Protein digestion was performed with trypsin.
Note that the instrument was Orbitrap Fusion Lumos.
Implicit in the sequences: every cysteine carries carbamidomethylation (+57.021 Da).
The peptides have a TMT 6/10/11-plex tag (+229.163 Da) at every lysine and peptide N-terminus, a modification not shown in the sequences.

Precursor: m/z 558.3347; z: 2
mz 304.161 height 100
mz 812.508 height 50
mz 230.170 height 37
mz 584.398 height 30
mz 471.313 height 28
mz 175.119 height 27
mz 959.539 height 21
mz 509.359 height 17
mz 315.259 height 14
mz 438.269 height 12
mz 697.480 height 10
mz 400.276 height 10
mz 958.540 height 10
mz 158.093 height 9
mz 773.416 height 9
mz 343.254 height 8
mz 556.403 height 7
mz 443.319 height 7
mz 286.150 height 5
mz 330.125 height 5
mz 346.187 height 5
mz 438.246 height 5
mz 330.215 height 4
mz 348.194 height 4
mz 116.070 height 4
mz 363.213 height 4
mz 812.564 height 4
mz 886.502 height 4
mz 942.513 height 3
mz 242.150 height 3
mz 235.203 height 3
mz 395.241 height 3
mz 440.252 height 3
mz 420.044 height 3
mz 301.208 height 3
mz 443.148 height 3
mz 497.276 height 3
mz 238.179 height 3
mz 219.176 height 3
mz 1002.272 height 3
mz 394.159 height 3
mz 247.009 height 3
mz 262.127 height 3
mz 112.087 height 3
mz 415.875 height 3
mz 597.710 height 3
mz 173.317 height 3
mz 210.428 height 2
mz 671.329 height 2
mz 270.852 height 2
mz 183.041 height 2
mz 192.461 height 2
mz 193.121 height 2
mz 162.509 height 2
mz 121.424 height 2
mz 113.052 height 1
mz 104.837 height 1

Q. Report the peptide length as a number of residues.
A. 8 residues.

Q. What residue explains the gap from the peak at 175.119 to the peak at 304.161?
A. The step is 129.042; glutamate (E) has residue mass 129.043 and matches it.

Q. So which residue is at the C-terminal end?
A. Arginine, symbol R.

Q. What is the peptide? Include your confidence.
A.
* LGALLDER (confidence 99%)

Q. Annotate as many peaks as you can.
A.
immonium R-NH3: 112.087
y1-NH3: 158.093
y1: 175.119
tag ion: 230.170
internal-GAL: 242.150
y2-H2O: 286.150
y2: 304.161
a1: 315.259
b1: 343.254
b2: 400.276
a3: 443.319
b3: 471.313
a4: 556.403
b4: 584.398
b5: 697.480
y7: 773.416
b6: 812.508

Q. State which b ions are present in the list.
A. b1, b2, b3, b4, b5 and b6.

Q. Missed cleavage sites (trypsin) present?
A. It has none.

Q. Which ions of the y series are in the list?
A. y1, y2 and y7.

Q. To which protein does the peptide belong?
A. Golgin subfamily A member 4 (Golga4, Q91VW5), residues 781 to 788.